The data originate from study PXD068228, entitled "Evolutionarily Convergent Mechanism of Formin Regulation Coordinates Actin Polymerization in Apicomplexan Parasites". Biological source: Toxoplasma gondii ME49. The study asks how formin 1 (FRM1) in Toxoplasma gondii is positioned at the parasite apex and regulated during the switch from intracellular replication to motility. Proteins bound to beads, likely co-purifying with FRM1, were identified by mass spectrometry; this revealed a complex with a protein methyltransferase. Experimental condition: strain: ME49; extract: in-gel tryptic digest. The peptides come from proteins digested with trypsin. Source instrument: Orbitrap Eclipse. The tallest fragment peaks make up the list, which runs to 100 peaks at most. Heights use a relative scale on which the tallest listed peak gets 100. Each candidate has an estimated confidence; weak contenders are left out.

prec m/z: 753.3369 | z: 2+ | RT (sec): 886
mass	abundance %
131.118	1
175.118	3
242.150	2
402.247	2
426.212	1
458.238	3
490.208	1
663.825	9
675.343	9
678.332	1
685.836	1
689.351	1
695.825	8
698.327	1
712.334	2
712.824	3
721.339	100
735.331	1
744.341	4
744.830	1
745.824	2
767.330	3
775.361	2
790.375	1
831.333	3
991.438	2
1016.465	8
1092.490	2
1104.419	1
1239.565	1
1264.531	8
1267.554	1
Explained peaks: 175.118 y1, 402.247 y4, 675.343 y7, 790.375 y8, 1016.465 y10, 695.825 y13++, 490.208 b4, 831.333 b7, 1104.419 b10, 663.825 y13-CH4SO++, 426.212 b4-CH4SO, 767.330 b7-CH4SO, 1267.554 b13-CH4SO, 721.339 p-CH4SO++, 744.341 p-H2O++, 744.830 p-NH3++
Call: DAM(+15.99)RPEDGSEGGIR
Posterior probability: 0.90
Mods: oxidation on M3
Error: +1.1 ppm
Bond coverage: 6 of 13
Protein: aspartate--tRNA ligase (TGME49_202530, S8F9A0)
Location: 428-441
Taxon: Toxoplasma gondii
Order not shown by the fragments: A2-R4, P5-E6, G8-E10, G11-I13